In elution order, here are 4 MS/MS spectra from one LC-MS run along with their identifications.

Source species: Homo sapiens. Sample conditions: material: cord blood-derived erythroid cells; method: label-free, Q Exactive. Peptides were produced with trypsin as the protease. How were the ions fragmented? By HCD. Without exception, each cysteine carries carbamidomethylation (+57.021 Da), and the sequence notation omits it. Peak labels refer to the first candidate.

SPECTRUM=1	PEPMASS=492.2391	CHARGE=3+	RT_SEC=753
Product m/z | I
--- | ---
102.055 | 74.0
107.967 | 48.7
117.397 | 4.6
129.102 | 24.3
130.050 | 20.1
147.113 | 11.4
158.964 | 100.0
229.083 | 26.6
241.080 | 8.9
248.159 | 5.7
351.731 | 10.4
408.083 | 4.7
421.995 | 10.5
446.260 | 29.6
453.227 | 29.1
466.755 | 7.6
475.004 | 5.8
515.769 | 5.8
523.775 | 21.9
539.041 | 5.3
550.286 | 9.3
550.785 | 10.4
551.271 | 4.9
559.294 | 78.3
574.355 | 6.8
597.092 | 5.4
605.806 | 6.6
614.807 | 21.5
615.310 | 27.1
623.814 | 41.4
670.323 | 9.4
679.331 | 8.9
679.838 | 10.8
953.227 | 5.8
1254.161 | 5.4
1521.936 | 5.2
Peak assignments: 102.055 = Imm-E, 129.102 = y1-H2O, 147.113 = y1, 229.083 = b2, 248.159 = y2, 351.731 = y6 2+, 446.260 = y4, 466.755 = y8 2+, 523.775 = y9 2+, 550.286 = y10-H2O 2+, 550.785 = y10-NH3 2+, 559.294 = y10 2+, 574.355 = y5, 614.807 = y11-H2O 2+, 615.310 = y11-NH3 2+, 623.814 = y11 2+, 679.331 = y12-H2O 2+, 679.838 = y12-H2O 2+ iso1
ID: [+42.0106]-GEEANDDKKPTTK, probability 99%
Modified residues: acetylation on the N-terminus; Monoisotopic mass: 1473.6947 Da; Mass error: +0.5 ppm; Organism: Homo sapiens; Order not fixed by the main ion series: G1-E2, P10-T11

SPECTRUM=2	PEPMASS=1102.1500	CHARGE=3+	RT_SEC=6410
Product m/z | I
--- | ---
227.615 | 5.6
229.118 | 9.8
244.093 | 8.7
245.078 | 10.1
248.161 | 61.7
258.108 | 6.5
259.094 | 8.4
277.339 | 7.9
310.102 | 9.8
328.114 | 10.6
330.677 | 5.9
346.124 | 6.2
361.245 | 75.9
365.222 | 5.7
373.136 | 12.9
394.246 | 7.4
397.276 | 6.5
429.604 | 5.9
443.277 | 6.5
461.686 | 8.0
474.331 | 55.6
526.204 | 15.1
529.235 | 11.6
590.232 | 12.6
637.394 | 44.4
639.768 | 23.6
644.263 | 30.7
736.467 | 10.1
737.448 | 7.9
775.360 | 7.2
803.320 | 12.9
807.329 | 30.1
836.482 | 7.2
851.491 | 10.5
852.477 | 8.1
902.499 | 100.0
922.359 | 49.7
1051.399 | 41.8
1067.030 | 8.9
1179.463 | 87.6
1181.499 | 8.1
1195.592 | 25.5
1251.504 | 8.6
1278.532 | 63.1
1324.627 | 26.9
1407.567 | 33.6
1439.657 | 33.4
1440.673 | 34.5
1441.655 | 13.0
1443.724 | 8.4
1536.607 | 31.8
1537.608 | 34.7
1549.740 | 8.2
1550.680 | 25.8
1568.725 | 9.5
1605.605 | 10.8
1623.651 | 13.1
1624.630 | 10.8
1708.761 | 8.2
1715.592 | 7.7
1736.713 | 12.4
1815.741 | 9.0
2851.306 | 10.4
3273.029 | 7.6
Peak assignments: 229.118 = internal VE, 244.093 = internal QD, 245.078 = internal DE, 248.161 = y2, 258.108 = internal EQ, 259.094 = internal EE, 328.114 = internal EES-H2O, 346.124 = internal EES, 361.245 = y3, 373.136 = internal QDE, 461.686 = b7 2+, 474.331 = y4, 526.204 = b8 2+, 529.235 = b4, 590.232 = b9 2+, 637.394 = y5, 639.768 = b10 2+, 644.263 = b5, 736.467 = y6, 775.360 = y13-H2O 2+, 803.320 = b13-H2O 2+, 807.329 = b6, 851.491 = y7, 922.359 = b7, 1051.399 = b8, 1179.463 = b9, 1195.592 = y10, 1278.532 = b10, 1324.627 = y11, 1407.567 = b11, 1439.657 = y12, 1536.607 = b12, 1537.608 = b12 iso1, 1550.680 = y13-NH3, 1623.651 = b13, 1736.713 = b14
ID: RQDEDYDEQVEESLQDEDDNDVYILTK as its M+1 isotope, probability 90%
Modified residues: none; Monoisotopic mass: 3302.4222 Da; Organism: Homo sapiens; Order not fixed by the main ion series: R1-E4, D18-N20, T26-K27

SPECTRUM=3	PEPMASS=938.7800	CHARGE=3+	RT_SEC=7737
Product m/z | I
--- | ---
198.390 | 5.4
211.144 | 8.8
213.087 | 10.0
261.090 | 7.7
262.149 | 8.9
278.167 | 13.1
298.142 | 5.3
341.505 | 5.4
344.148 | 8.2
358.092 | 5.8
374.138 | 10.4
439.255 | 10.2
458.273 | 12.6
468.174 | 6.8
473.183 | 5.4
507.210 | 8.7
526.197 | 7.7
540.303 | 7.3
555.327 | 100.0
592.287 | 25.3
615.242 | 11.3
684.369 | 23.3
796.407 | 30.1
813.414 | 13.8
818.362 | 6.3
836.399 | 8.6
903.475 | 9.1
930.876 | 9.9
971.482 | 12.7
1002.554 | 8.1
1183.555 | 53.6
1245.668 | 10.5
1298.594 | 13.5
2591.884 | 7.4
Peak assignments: 211.144 = internal PL, 213.087 = internal DP, 262.149 = y2, 278.167 = y5 2+, 344.148 = b3, 439.255 = internal PLLD, 458.273 = y4, 507.210 = b4, 555.327 = y5, 592.287 = y11 2+, 684.369 = y6, 813.414 = y7, 818.362 = b7-H2O, 971.482 = y9, 1183.555 = y11, 1298.594 = y12
ID: LDDYLN[+0.9840]TPLLDEIDPDSAEEPPVSR, probability 85%
Modified residues: deamidation on N6; Monoisotopic mass: 2813.3131 Da; Mass error: +1.8 ppm; Organism: Homo sapiens; Order not fixed by the main ion series: L1-D3, L5-I13, P15-D16, S17-A18, P22-V23, S24-R25

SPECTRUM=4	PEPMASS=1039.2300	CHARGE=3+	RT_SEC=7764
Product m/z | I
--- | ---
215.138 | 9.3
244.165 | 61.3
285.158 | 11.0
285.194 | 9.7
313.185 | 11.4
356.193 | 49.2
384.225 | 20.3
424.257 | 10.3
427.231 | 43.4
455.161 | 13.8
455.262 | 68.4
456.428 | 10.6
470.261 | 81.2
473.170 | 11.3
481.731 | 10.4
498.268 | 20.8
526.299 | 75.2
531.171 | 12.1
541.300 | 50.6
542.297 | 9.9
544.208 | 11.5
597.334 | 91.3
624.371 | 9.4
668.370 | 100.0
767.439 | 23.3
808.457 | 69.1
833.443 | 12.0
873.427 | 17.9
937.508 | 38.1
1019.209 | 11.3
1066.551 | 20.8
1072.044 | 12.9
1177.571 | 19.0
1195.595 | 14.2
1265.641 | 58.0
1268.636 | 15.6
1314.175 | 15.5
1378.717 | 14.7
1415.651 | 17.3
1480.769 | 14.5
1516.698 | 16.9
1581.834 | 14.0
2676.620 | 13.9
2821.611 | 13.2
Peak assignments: 215.138 = internal TL, 244.165 = y2, 285.158 = internal AAAA, 285.194 = a4, 313.185 = b4, 384.225 = b5, 424.257 = internal PAAIA, 455.262 = b6, 470.261 = y4, 526.299 = b7, 541.300 = y5, 597.334 = b8, 668.370 = b9, 767.439 = b10, 808.457 = y8, 937.508 = y9, 1066.551 = y10, 1177.571 = y11-NH3, 1265.641 = y12, 1378.717 = y13
ID: AVAAAAAAAVTPAAIAAATTTLAQEEPVAAPEPK as its M+1 isotope, probability 90%
Modified residues: none; Monoisotopic mass: 3113.6608 Da; Organism: Homo sapiens; Order not fixed by the main ion series: A1-A4, T11-T21, A23-Q24, P27-A29, P31-E32, P33-K34